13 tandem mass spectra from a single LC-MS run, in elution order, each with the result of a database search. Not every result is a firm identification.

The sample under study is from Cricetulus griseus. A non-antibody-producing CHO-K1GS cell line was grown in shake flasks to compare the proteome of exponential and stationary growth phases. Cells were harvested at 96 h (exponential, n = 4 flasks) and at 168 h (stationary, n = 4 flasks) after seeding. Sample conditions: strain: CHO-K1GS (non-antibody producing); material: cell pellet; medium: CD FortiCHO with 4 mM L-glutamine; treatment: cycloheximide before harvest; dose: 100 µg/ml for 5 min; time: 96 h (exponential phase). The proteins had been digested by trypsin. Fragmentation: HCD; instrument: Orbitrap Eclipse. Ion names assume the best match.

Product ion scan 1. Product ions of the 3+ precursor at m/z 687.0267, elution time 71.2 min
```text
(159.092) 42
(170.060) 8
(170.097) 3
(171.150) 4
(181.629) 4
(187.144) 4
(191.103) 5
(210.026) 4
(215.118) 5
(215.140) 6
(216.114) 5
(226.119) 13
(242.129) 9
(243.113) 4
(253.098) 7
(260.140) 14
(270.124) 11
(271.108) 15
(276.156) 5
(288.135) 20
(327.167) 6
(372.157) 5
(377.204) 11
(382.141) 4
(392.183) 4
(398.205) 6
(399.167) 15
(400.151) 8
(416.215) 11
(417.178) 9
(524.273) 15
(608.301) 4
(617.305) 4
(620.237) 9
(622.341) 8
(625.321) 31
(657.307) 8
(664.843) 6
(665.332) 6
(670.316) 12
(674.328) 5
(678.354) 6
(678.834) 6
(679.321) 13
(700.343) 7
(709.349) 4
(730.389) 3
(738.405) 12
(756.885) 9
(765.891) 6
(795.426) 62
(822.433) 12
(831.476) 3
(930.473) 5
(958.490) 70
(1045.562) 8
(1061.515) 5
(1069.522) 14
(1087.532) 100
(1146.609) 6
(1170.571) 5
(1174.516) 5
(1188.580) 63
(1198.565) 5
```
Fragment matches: 191.103: y2 +TA, 416.215: y4 +PQ, 1061.515: b10, 709.349: b14(2+), 765.891: b15(2+) +I, 822.433: b16(2+) +L, 398.205: y4-H2O, 288.135: b6-H2O(2+), 700.343: b14-H2O(2+), 756.885: b15-H2O(2+)
Leading candidate: SPHPSSALHFPATSILPQTA
Probability correct: 0.65
Other possibilities: nothing close

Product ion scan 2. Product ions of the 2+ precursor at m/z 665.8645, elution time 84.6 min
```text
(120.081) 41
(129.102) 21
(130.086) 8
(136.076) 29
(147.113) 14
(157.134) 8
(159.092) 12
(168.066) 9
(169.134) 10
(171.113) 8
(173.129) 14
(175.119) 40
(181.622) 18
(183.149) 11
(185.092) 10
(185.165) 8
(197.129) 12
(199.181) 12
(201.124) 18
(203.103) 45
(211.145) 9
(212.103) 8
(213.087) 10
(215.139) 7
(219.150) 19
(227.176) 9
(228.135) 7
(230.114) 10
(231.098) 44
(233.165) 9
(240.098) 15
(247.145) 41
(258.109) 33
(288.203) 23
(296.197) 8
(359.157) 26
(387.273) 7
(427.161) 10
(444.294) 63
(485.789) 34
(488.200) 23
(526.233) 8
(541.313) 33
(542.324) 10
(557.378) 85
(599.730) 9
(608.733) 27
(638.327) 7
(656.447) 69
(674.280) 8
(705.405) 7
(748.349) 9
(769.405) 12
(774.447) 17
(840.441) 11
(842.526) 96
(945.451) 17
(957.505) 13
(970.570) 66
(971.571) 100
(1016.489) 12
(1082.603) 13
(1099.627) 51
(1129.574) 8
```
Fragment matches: 175.119: y1 +R, 288.203: y2 +L, 387.273: y3 +V, 444.294: y4 +G, 557.378: y5 +L, 656.447: y6 +V, 842.526: y7 +W, 971.571: y8 +E, 1099.627: y9 +Q, 231.098: b2 +TE, 359.157: b3 +Q, 488.200: b4 +E, 674.280: b5 +W, 1082.603: y9-NH3, 541.313: y9-H2O(2+), 213.087: b2-H2O, 203.103: a2, 171.113: internal-LG, 230.114: internal-EQ-CO, 240.098: internal-EQ-H2O, 258.109: internal-EQ, 159.092: immonium W
Leading candidate: TEQEWVLGVLR via the M+1 peak
Probability correct: 0.99
Other possibilities: nothing close
Theoretical neutral mass: 1328.7089 Da | Cleavages seen: 9 of 10 | Taxon: Cricetulus griseus

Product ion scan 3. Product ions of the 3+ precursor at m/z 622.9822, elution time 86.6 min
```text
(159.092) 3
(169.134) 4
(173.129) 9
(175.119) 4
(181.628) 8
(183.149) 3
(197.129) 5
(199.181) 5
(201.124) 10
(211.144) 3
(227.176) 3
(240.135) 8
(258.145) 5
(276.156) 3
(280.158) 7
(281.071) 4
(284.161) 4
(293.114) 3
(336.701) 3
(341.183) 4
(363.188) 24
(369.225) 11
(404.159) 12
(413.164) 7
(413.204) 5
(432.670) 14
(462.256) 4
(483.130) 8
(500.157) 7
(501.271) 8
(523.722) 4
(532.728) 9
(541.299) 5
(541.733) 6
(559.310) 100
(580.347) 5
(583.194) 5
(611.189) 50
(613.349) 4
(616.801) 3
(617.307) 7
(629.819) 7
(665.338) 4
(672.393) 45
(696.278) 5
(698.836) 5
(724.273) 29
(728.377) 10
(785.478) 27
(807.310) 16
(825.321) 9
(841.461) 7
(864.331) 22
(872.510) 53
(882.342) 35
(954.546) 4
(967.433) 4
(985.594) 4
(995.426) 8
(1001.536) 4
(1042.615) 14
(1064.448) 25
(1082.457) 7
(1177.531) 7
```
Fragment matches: 276.156: y2 +EK, 363.188: y3 +S, 462.256: y4 +V, 559.310: y5 +P, 280.158: y5(2+), 672.393: y6 +L, 336.701: y6(2+), 785.478: y7 +L, 872.510: y8 +S, 985.594: y9 +L, 1042.615: y10 +G, 281.071: b2 +C(pyrocam)H, 483.130: b4 +SD, 611.189: b5 +Q, 724.273: b6 +L, 825.321: b7 +T, 413.164: b7(2+), 882.342: b8 +G, 995.426: b9 +L, 1082.457: b10 +S, 541.733: b10(2+), 258.145: y2-H2O, 541.299: y5-H2O, 807.310: b7-H2O, 404.159: b7-H2O(2+), 864.331: b8-H2O, 432.670: b8-H2O(2+), 1064.448: b10-H2O, 532.728: b10-H2O(2+), 1177.531: b11-H2O, 583.194: a5, 696.278: a6, 967.433: a9, 617.307: p-NH3(3+), 169.134: internal-PV-CO, 173.129: internal-LS-CO, 183.149: internal-LP-CO, 197.129: internal-PV, 199.181: internal-LL-CO, 201.124: internal-LS, 211.144: internal-LP, 227.176: internal-LL, 284.161: internal-PVS, 413.204: internal-PVSE
Leading candidate: C(pyrocam)HSDQLTGLSLLPVSEK
Probability correct: 0.75
Other possibilities: nothing close

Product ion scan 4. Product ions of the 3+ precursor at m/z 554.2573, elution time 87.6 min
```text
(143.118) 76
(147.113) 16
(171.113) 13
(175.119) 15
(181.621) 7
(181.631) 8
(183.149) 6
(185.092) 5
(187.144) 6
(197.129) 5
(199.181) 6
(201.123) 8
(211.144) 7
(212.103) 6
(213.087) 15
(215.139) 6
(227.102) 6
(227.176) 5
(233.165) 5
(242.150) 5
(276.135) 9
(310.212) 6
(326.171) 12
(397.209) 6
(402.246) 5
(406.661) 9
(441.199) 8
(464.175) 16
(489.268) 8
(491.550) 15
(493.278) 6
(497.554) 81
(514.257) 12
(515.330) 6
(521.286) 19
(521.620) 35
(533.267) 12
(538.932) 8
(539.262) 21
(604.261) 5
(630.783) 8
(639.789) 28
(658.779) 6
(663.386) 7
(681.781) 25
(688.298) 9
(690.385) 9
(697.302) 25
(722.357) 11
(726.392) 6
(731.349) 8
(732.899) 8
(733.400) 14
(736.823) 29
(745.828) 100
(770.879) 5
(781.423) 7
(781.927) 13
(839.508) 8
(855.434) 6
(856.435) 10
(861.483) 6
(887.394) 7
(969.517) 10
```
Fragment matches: 147.113: y1 +K, 493.278: y4 +FQA, 663.386: y6 +AV, 887.394: y8 +D(ca)A, 639.789: y11(2+) +LYD, 697.302: y12(2+) +D, 745.828: y13(2+) +P, 497.554: y13(3+), 171.113: b2 +GI, 201.123: y2-NH3, 630.783: y11-H2O(2+), 688.298: y12-H2O(2+), 736.823: y13-H2O(2+), 143.118: a2, 242.150: internal-AAV, 326.171: internal-IPD, 604.261: internal-PDLYD
Leading candidate: GIPDLYDDAAVFQAK and a calcium ion in place of two protons (+37.947 Da), position not fixed by the fragments
Probability correct: 0.90
Other possibilities: nothing close

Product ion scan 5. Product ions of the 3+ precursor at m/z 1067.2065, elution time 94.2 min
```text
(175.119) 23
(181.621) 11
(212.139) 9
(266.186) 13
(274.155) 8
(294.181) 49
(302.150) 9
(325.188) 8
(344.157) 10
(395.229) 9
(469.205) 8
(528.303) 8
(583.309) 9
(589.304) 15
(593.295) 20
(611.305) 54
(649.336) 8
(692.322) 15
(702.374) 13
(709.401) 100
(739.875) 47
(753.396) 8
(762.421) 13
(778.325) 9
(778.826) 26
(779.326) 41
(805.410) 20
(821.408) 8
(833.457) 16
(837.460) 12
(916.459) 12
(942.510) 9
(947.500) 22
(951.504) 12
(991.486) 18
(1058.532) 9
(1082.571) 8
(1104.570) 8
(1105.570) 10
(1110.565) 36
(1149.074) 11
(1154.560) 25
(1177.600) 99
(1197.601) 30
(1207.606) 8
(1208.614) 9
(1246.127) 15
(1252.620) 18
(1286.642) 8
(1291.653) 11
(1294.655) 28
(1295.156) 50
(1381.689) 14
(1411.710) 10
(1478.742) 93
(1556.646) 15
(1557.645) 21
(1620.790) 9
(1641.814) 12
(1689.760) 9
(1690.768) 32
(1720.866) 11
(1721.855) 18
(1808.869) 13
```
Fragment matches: 175.119: y1 +R, 709.401: y7, 837.460: y9 +GA, 951.504: y10 +N, 1177.600: y12 +PE, 589.304: y12(2+), 1381.689: y14 +GF, 1478.742: y15 +P, 739.875: y15(2+), 1641.814: y16 +Y, 821.408: y16(2+), 1149.074: y22(2+), 1197.601: y23(2+) +P, 1246.127: y24(2+) +P, 1294.655: y25(2+) +P, 611.305: b6, 805.410: b8 +PP, 1720.866: b16, 762.421: y8-H2O, 1808.869: y18-H2O, 593.295: b6-H2O, 583.309: a6, 294.181: internal-PPV, 302.150: internal-PGF, 395.229: internal-TPPV, 469.205: internal-PENGA, 649.336: internal-PPPPPY, 1295.156: y25(2+) iso1, 1721.855: b16 iso1
Leading candidate: SETPPVPPPPPYLANYPGFPENGAPGPPVSR via the M+1 peak
Probability correct: 0.90
Other possibilities: nothing close
Theoretical neutral mass: 3197.5822 Da | Cleavages seen: 12 of 30

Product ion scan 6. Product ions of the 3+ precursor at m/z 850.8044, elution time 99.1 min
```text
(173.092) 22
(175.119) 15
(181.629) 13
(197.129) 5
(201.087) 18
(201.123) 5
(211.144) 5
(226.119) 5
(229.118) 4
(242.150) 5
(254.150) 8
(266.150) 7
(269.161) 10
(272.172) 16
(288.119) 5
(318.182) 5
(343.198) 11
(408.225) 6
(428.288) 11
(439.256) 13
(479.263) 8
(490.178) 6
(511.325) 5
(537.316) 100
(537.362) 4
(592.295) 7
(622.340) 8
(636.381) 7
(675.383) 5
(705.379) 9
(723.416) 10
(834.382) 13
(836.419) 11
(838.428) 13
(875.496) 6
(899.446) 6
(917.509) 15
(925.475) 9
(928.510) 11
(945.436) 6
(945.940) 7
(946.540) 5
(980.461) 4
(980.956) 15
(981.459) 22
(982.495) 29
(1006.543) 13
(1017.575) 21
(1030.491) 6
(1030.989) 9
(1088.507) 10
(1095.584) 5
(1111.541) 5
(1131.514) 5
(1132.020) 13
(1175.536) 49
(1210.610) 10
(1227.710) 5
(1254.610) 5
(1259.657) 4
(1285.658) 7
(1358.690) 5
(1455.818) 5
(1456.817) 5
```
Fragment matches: 175.119: y1 +R, 272.172: y2 +P, 537.316: y5 +PPA, 269.161: y5(2+), 723.416: y7 +SV, 925.475: y9 +SD, 982.495: y10 +G, 1095.584: y11 +L, 1210.610: y12 +D, 1006.543: y21(2+), 201.123: b2 +LS, 343.198: b4 +AA, 875.496: b10, 946.540: b11 +A, 1017.575: b12 +A, 1227.710: b14 +PL, 1455.818: b16 +LD, 254.150: b3-H2O, 197.129: internal-PV, 211.144: internal-PL, 229.118: internal-LD, 266.150: internal-PPA, 408.225: internal-PPAAA, 439.256: internal-PLLD, 479.263: internal-PPAAAA, 1456.817: b16 iso1
Leading candidate: LSAAPVPPAAAAPLLDLGSDSVPPAPR
Probability correct: 0.99
Other possibilities: nothing close
Theoretical neutral mass: 2549.3853 Da | Cleavages seen: 15 of 26 | Taxon: Cricetulus griseus

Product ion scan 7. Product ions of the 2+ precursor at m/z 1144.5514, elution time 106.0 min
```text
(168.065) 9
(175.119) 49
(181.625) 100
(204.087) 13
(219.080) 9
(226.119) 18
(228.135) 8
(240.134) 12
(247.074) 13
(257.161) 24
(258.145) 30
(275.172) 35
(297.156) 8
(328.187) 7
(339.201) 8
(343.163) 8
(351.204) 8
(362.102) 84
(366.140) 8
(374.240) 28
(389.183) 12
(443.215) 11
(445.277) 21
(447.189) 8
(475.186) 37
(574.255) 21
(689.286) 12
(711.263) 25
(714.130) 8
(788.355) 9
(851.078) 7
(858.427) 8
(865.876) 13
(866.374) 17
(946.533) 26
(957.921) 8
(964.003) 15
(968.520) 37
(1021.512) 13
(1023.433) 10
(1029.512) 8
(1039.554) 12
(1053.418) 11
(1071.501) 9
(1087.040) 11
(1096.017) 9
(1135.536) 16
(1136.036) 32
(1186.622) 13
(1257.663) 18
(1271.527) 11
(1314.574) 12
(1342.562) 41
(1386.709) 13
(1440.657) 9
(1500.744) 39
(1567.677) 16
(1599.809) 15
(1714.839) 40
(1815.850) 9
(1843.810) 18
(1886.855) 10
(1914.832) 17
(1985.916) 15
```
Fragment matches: 275.172: y2 +QK, 374.240: y3 +V, 445.277: y4 +A, 946.533: y8, 1386.709: y12, 1500.744: y13 +N, 1599.809: y14 +V, 1714.839: y15 +D, 964.003: y17(2+) +LV, 1021.512: y18(2+) +D, 1087.040: y19(2+) +M, 247.074: b2 +DM, 362.102: b3 +D, 475.186: b4 +L, 574.255: b5 +V, 689.286: b6 +D, 788.355: b7 +V, 1053.418: b9 +NE(na), 1271.527: b11 +AF, 1342.562: b12 +A, 1567.677: b14 +PQ, 1843.810: b16 +YL, 1914.832: b17 +A, 257.161: y2-H2O, 258.145: y2-NH3, 219.080: a2, 447.189: a4, 1314.574: a12, 1886.855: a17, 1135.536: p-H2O(2+), 1136.036: p-NH3(2+), 226.119: internal-PQ, 228.135: internal-VQ, 297.156: internal-APQ, 328.187: internal-DLV, 389.183: internal-PQY, 443.215: internal-DLVD
Leading candidate: DMDLVDVNEAFAPQYLAVQK plus a sodium ion in place of a proton (+21.982 Da), site not determined
Probability correct: 0.90
Other possibilities: nothing close

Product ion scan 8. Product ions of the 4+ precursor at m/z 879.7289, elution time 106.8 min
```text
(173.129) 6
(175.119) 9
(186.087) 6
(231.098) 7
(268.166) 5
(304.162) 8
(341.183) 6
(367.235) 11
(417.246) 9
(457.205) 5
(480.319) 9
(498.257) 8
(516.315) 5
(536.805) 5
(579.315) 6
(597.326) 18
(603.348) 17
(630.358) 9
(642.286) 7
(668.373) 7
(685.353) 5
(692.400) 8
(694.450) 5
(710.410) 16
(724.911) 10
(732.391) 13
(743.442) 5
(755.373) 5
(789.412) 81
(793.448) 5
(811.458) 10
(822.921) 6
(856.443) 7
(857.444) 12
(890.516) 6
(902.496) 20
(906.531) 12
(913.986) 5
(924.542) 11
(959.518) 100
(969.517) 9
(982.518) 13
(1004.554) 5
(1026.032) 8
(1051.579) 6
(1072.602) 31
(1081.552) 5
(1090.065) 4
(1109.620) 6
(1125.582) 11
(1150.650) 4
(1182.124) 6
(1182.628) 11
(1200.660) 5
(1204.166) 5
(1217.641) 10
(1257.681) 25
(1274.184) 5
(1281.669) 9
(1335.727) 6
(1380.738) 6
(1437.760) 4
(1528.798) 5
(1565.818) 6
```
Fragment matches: 668.373: y6, 856.443: y8 +TS, 982.518: y19(2+), 1026.032: y20(2+) +S, 1090.065: y21(2+) +Q, 1125.582: y22(2+) +A, 1182.124: y23(2+) +L, 1217.641: y24(2+) +A, 1274.184: y25(2+) +L, 1380.738: b28(2+), 1081.552: y21-NH3(2+), 341.183: b4-H2O, 173.129: a2, 857.444: y8 iso1, 1182.628: y23(2+) iso1
Leading candidate: SLSALTGPQLLALAQSPAGSHVFDAILTSPSVTHK via the M+1 peak
Probability correct: 0.50
Other possibilities: SLSALTGPQ(deam)LLALAQSPAGSHVFDAILTSPSVTHK, probability 0.35
Taxon: Cricetulus griseus

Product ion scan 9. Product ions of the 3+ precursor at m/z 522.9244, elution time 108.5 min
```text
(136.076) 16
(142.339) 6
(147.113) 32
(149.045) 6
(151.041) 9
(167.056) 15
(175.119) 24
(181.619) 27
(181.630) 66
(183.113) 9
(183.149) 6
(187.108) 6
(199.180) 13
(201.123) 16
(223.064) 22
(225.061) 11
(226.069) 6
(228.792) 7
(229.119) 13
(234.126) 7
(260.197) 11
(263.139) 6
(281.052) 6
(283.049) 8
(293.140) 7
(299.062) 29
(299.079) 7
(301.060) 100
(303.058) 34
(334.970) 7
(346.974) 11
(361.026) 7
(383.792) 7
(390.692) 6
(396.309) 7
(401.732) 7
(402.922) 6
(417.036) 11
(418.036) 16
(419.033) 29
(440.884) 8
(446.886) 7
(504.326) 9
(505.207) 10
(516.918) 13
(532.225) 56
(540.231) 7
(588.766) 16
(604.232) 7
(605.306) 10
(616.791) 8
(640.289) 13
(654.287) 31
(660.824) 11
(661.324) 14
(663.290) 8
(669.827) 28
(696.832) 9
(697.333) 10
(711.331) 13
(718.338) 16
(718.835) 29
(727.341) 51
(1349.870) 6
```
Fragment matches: 147.113: y1 +K, 260.197: y2 +I, 504.326: y4 +IM, 605.306: y10(2+), 669.827: y11(2+) +E, 446.886: y11(3+), 727.341: y12(2+) +D, 229.119: b2 +LD, 660.824: y11-H2O(2+), 718.338: y12-H2O(2+), 718.835: y12-NH3(2+), 201.123: a2, 516.918: p-H2O(3+), 661.324: y11-H2O(2+) iso1
Leading candidate: LDEGWVPLDIMIK and a calcium ion in place of two protons (+37.947 Da), position not fixed by the fragments
Probability correct: 0.90
Other possibilities: nothing close
Taxon: Cricetulus griseus

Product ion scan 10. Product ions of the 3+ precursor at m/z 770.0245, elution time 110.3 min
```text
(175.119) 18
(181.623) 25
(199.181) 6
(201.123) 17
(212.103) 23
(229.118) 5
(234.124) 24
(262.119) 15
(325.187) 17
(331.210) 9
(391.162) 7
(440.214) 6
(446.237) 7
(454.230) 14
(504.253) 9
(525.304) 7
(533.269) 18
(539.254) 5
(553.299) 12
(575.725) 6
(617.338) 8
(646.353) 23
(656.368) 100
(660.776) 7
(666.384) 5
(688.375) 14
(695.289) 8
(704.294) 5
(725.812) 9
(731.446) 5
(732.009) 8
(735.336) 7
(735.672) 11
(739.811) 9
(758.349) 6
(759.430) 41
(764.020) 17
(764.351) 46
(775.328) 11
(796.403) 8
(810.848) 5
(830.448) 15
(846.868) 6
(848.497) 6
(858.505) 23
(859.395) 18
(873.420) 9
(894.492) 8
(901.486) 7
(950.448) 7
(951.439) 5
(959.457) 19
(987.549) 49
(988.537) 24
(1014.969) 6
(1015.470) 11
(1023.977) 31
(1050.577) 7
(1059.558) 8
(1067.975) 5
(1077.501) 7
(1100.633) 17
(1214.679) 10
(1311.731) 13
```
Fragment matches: 175.119: y1 +R, 504.253: y4 +SQN, 617.338: y5 +L, 688.375: y6 +A, 830.448: y8 +AA, 901.486: y9 +A, 1059.558: y11 +AS, 859.395: y17(2+), 959.457: y19(2+) +SL, 1023.977: y20(2+) +E, 732.009: y21(3+) +F, 262.119: b2 +NF, 391.162: b3 +E, 950.448: y19-H2O(2+), 1014.969: y20-H2O(2+), 1015.470: y20-NH3(2+), 234.124: a2, 764.020: p-H2O(3+), 764.351: p-NH3(3+)
Leading candidate: NFESLSEAFSVASAAAALSQNR with a calcium ion in place of two protons (+37.947 Da); the site is not settled
Probability correct: 0.40
Other possibilities: nothing close

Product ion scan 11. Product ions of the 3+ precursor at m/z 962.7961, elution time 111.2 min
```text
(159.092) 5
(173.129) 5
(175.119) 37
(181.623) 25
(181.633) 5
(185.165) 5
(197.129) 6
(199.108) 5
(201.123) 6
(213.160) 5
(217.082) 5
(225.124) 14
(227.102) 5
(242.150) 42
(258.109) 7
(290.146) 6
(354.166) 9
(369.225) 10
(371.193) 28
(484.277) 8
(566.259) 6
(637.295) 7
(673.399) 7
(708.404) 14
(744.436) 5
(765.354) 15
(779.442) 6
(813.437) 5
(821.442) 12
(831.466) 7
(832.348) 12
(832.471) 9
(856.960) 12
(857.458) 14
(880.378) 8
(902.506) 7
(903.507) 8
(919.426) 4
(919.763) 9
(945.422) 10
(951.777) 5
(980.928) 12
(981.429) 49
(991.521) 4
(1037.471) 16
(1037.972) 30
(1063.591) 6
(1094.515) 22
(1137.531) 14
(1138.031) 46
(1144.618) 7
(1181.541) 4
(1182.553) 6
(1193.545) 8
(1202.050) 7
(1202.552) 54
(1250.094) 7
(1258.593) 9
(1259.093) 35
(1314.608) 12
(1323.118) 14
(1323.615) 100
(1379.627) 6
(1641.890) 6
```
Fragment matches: 175.119: y1 +R, 290.146: y2 +D, 566.259: y4 +FE, 637.295: y5 +A, 765.354: y6 +Q, 880.378: y7 +D, 981.429: y8 +T, 1181.541: y10 +TV, 980.928: y18(2+), 1037.471: y19(2+) +I, 1137.531: y21(2+) +SL, 1202.050: y22(2+) +E, 1258.593: y23(2+) +L, 1323.118: y24(2+) +E, 242.150: b2 +LQ, 371.193: b3 +E, 484.277: b4 +L, 813.437: b7 +ESL, 1193.545: y22-NH3(2+), 1314.608: y24-NH3(2+), 225.124: b2-NH3, 354.166: b3-NH3, 1037.972: y19(2+) iso1, 1182.553: y10 iso1
Leading candidate: LQELESLIANLGTGDETVTDQAFEDR + a sodium ion in place of a proton (+21.982 Da) (site open)
Probability correct: 0.90
Other possibilities: nothing close

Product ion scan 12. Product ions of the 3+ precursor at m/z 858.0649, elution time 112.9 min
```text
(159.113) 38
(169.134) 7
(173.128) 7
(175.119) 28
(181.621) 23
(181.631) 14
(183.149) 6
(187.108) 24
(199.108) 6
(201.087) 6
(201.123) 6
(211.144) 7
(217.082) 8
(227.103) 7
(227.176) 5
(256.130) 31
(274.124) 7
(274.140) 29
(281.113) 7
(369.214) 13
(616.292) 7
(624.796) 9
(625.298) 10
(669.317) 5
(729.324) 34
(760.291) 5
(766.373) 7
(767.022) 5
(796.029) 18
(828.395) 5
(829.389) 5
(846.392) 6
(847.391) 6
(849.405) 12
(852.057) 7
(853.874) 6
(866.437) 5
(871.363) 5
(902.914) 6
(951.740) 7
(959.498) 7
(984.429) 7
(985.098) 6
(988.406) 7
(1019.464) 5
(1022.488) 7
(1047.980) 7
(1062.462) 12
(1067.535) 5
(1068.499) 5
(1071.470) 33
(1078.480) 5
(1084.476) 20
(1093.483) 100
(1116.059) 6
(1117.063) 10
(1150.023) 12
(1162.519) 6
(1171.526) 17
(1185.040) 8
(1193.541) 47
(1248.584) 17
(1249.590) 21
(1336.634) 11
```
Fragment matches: 175.119: y1 +R, 866.437: y7, 871.363: y14(2+), 988.406: y16(2+) +FS, 1093.483: y18(2+) +PI, 1150.023: y19(2+) +L, 767.022: y19(3+), 1193.541: y20(2+) +S, 796.029: y20(3+), 187.108: b2 +SV, 274.140: b3 +S, 849.405: y7-NH3, 1084.476: y18-H2O(2+), 256.130: b3-H2O, 369.214: b4-H2O, 159.113: a2, 852.057: p-H2O(3+), 173.128: internal-SL-CO, 183.149: internal-LP-CO, 201.123: internal-SL, 211.144: internal-LP
Leading candidate: SVSLPIFSSFVTC(cam)QDENTLSFR + a calcium ion in place of two protons (+37.947 Da) (site open)
Probability correct: 0.40
Other possibilities: nothing close

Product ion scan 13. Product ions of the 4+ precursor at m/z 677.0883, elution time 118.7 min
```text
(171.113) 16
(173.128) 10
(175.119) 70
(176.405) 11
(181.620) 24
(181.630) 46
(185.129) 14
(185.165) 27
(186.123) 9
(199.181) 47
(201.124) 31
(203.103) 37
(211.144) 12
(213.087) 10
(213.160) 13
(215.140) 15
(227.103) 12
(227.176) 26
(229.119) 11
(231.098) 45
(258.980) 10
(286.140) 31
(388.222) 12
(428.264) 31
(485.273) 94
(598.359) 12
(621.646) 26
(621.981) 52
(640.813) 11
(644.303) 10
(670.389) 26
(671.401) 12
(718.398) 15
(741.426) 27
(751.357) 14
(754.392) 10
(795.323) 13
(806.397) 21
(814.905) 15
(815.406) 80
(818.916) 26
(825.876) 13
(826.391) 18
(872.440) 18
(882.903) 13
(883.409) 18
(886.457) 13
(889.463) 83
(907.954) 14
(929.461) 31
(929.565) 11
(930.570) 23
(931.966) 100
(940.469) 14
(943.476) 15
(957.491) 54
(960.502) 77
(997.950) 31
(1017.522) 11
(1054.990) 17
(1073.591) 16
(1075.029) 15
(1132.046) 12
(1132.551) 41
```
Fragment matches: 388.222: y4, 485.273: y5 +P, 598.359: y6 +L, 754.392: y14(2+), 818.916: y15(2+) +E, 931.966: y17(2+) +PE, 1132.046: y21(2+), 231.098: b2 +TE, 940.469: b9, 186.123: y2-H2O, 213.087: b2-H2O, 203.103: a2, 286.140: internal-DGL
Leading candidate: TEVLDDGLPEEVLFGNLDLLPPSGK, carrying a calcium ion in place of two protons (+37.947 Da) at an undetermined site
Probability correct: 0.40
Other possibilities: nothing close